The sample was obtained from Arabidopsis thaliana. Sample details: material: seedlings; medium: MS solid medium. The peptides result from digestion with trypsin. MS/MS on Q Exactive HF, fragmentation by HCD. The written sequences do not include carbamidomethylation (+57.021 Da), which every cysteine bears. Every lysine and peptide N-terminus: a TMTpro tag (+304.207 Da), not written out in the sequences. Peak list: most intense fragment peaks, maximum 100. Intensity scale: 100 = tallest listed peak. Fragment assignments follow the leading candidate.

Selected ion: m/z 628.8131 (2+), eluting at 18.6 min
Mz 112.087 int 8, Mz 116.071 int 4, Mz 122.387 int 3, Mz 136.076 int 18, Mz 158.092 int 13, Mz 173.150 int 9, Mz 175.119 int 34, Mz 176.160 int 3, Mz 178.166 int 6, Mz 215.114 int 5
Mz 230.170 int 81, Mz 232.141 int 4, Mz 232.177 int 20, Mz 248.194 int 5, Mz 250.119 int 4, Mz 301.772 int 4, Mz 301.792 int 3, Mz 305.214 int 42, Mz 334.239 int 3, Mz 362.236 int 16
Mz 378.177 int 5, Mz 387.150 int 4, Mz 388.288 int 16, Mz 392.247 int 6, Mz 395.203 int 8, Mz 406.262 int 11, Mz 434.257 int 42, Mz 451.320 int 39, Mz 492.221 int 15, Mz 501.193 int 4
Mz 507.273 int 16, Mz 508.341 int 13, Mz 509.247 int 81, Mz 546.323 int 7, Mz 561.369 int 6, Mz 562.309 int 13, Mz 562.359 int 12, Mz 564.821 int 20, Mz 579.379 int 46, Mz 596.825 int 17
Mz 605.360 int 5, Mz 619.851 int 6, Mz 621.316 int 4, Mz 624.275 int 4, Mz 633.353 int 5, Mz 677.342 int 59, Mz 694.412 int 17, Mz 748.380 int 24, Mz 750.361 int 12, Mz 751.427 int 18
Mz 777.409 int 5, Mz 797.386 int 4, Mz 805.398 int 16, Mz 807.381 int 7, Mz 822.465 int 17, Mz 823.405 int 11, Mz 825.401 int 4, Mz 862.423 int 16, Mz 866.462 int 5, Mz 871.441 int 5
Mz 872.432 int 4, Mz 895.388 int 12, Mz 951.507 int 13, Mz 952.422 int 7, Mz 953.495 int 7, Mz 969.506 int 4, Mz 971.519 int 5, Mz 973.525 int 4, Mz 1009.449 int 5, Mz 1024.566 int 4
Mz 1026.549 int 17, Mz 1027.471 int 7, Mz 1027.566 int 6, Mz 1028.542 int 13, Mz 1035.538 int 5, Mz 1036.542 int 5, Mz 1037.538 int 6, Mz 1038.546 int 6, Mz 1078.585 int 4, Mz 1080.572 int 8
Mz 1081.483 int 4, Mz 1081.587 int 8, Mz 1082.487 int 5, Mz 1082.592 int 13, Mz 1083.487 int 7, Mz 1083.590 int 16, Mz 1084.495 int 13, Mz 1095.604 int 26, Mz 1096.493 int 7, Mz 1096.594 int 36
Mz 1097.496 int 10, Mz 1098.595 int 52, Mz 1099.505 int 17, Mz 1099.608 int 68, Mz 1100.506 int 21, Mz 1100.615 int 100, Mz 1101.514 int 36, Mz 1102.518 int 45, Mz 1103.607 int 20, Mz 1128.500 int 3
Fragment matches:
- 112.087: imm. R-17
- 136.076: imm. Y
- 158.092: y1-17
- 175.119: y1
- 215.114: y2-17
- 232.141: y2
- 305.214: intact tag
- 334.239: a1
- 362.236: b1
- 378.177: y3-17
- 395.203: y3
- 492.221: y4-17
- 509.247: y4
- 546.323: b3
- 605.360: a4
- 624.275: y5
- 633.353: b4
- 748.380: b5
- 862.423: b6
- 895.388: y8
Peptide call: GPSSDNYGR 0.99
Mods: only the fixed ones
Cleavage: one end was not made by the enzyme